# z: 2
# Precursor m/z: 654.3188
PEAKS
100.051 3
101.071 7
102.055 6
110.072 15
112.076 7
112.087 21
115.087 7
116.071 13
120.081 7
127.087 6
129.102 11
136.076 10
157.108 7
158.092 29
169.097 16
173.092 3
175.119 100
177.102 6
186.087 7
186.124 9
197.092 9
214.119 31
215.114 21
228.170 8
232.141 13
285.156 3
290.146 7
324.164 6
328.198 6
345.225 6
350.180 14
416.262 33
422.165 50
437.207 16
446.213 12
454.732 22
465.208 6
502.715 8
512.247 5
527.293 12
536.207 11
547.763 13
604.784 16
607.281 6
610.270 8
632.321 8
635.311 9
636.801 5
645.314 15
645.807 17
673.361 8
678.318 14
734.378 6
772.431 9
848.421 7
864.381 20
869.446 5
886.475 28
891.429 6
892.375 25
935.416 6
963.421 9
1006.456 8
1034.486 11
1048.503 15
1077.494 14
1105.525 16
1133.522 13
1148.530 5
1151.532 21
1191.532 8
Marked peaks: y1 +R 175.119 | y2 +G 232.141 | y3 +L 345.225 | y4 +A 416.262 | y7 +GAE 673.361 | y8 +V 772.431 | y9 +N 886.475 | y10^2 +D(na) 512.247 | y11^2 +A 547.763 | y12^2 +N 604.784 | b2 +VN 214.119 | b3 +A 285.156 | b4 +D(na) 422.165 | b5 +N 536.207 | b9 892.375 | b10 +A 963.421 | b12 +LG 1133.522 | y1-H2O 157.108 | y1-NH3 158.092 | y2-NH3 215.114 | y3-NH3 328.198 | y5-H2O 527.293 | y9-NH3 869.446 | y10-NH3 1006.456 | y11-NH3 1077.494 | y12-NH3 1191.532 | b2-NH3 197.092 | a2 186.124 | a9 864.381 | a10 935.416 | a12 1105.525 | prec-H2O^2 645.314 | prec-NH3^2 645.807 | int NA 186.087 | Imm-E 102.055 | Imm-R-NH3 112.087
Sequence: VNADNVGAEALGR and a sodium ion in place of a proton (+21.982 Da), position not fixed by the fragments
Probability correct: 90%
From protein: Hemoglobin subunit beta-2 (P11517) | Protein positions: 19-31

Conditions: In terms of species, the sample is from Rattus norvegicus. Experimental condition: method: nanoLC-MS/MS, data-dependent acquisition, label-free. Proteolysis was carried out with trypsin.